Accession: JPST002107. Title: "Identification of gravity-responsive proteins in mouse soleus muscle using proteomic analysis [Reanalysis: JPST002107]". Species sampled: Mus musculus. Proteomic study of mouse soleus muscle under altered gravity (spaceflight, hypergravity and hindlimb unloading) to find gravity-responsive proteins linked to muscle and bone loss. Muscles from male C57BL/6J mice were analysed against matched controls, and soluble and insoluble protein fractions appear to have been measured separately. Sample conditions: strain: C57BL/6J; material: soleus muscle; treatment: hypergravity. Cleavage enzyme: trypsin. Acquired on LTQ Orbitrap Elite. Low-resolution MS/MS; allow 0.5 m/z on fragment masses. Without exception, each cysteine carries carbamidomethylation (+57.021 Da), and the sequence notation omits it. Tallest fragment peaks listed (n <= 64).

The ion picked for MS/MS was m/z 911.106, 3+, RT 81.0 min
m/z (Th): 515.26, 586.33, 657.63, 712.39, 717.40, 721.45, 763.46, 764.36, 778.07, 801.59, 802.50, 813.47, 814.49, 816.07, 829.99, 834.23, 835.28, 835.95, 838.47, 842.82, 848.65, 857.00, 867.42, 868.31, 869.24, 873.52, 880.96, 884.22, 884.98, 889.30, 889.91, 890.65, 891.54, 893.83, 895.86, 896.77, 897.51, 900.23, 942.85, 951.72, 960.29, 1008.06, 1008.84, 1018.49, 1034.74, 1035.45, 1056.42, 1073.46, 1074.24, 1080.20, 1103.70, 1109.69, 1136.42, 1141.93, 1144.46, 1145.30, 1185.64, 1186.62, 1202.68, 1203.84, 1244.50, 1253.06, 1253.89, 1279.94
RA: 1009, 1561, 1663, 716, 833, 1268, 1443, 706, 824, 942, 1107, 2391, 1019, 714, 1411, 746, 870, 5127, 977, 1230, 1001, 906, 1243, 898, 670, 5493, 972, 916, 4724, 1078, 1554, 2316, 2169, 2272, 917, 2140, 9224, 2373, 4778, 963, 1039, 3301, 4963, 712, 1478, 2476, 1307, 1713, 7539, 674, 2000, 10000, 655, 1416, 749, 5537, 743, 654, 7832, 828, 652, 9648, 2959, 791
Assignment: [+43.0058]-AITDAAMMAEELKKEQDTSAHLER
P(correct): 70%
Fragment annotation: 515.26 -> b5, 586.33 -> b6, 712.39 -> y6, 717.40 -> b7, 721.45 -> y12^2, 778.07 -> y13^2, 813.47 -> y7, 814.49 -> y7 isotope, 838.47 -> b15^2, 842.82 -> y14^2, 873.52 -> y23^3, 942.85 -> y16^2, 960.29 -> b17^2, 1008.06 -> y17^2, 1056.42 -> y9, 1073.46 -> y18^2, 1144.46 -> y20^2, 1185.64 -> y10, 1186.62 -> y10 isotope, 1253.06 -> y22^2